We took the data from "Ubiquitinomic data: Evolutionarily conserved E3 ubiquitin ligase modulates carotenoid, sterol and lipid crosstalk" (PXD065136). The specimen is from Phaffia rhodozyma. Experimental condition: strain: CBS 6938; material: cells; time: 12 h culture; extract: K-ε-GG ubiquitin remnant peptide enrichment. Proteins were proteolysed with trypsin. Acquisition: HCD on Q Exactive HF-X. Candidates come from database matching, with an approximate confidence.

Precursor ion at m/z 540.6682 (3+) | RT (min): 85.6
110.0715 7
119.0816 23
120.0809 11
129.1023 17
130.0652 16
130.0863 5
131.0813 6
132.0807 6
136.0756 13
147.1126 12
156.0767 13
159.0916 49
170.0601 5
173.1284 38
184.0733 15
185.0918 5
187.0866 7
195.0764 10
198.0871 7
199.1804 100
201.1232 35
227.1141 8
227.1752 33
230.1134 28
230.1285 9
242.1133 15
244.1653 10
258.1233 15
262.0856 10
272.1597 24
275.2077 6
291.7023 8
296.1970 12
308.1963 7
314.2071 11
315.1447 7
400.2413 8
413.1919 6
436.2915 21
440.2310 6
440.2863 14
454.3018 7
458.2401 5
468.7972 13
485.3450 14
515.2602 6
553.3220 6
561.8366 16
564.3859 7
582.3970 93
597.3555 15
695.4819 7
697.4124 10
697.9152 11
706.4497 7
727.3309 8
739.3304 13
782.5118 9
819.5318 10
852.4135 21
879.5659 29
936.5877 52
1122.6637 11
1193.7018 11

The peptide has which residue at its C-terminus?
Lysine, symbol K.

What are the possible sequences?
{"LLSIAWGPSLPPLKK": 0.99}

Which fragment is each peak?
m/z 147.1126: y1
m/z 275.2077: y2
m/z 485.3450: y4
m/z 582.3970: y5
m/z 291.7023: y5++
m/z 695.4819: y6
m/z 782.5118: y7
m/z 879.5659: y8
m/z 440.2863: y8++
m/z 936.5877: y9
m/z 468.7972: y9++
m/z 1122.6637: y10
m/z 561.8366: y10++
m/z 1193.7018: y11
m/z 597.3555: y11++
m/z 697.4124: y13++
m/z 227.1752: b2
m/z 314.2071: b3
m/z 129.1023: y1-H2O
m/z 130.0863: y1-NH3
m/z 553.3220: y10-NH3++
m/z 296.1970: b3-H2O
m/z 199.1804: a2
m/z 173.1284: LS-CO internal
m/z 185.0918: PS internal
m/z 201.1232: LS internal
m/z 230.1285: AW-CO internal
m/z 242.1133: GPS internal
m/z 258.1233: AW internal
m/z 272.1597: SIA internal
m/z 308.1963: LPP internal
m/z 315.1447: AWG internal
m/z 436.2915: PPLK internal
m/z 458.2401: SIAW internal
m/z 159.0916: imm(W)
m/z 697.9152: y13++ isotope

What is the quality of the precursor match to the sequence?
The calculated m/z comes out at 540.6676, for an error of +1.1 ppm.

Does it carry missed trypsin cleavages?
Yes, 1: after K14.